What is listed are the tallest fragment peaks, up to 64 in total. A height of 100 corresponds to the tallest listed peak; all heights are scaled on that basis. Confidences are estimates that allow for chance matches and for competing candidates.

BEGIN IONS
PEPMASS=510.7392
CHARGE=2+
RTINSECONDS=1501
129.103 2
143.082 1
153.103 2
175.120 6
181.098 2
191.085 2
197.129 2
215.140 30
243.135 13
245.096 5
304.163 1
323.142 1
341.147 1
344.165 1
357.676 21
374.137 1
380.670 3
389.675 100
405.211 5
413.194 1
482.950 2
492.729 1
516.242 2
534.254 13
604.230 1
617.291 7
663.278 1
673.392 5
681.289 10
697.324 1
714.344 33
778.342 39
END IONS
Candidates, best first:
#1 LEPM[+15.9949]ETER - secure
PTMs: oxidation on M4 | Theoretical neutral mass: 1019.4594 Da | Precursor mass error: +4.4 ppm | Protein's organism: Homo sapiens | Neutral mass: 1019.464 Da
Explained peaks:
| m/z | ion |
|---|---|
| 389.675 | y6^2+ |
| 778.342 | y6 |
| 714.344 | y6-CH4SO |
| 215.140 | a2 |
| 357.676 | y6-CH4SO^2+ |
| 243.135 | b2 |
| 534.254 | y4 |
| 681.289 | y5 |
| 617.291 | y5-CH4SO |
| 175.120 | y1 |
| 405.211 | y3 |
| 245.096 | int. PM[+15.9949] |
| 380.670 | y6-H2O^2+ |
| 516.242 | y4-H2O |
| 374.137 | int. EPM[+15.9949] |
| 304.163 | y2 |
| 663.278 | y5-H2O |
| 604.230 | int. PM[+15.9949]ETE |
| 341.147 | y5^2+ |

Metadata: Organism(s): Homo sapiens. Digestion enzyme: trypsin. The data were collected using HCD fragmentation.